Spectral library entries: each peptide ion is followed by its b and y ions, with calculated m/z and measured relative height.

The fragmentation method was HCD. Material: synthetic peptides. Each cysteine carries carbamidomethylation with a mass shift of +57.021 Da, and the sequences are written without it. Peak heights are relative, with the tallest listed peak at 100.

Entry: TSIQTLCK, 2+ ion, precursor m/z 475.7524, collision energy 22
- 147.113(15) y1
- 189.087(61) b2
- 302.171(9) b3
- 307.143(18) y2
- 325.171(3) y5 2+
- 381.713(58) y6 2+
- 420.228(14) y3
- 425.229(11) y7 2+
- 430.230(11) b4
- 521.275(54) y4
- 531.277(3) b5
- 644.361(3) b6
- 649.334(100) y5
- 762.418(92) y6
- 804.392(4) b7
- 849.450(24) y7

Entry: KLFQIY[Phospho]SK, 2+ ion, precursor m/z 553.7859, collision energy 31
- 147.113(8) y1
- 234.145(12) y2
- 242.186(12) b2
- 389.255(5) b3
- 433.196(3) y6 2+
- 477.174(43) y3
- 517.313(2) b4
- 590.259(35) y4
- 630.397(8) b5
- 718.317(8) y5
- 865.386(100) y6
- 873.427(4) b6
- 960.459(5) b7
- 978.470(46) y7

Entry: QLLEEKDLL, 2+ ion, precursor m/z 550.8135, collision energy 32
- 132.102(100) y1
- 242.150(62) b2
- 245.186(26) y2
- 355.234(19) b3
- 485.266(43) b8 2+
- 488.308(45) y4
- 617.350(57) y5
- 746.393(85) y6
- 856.441(28) b7
- 859.477(77) y7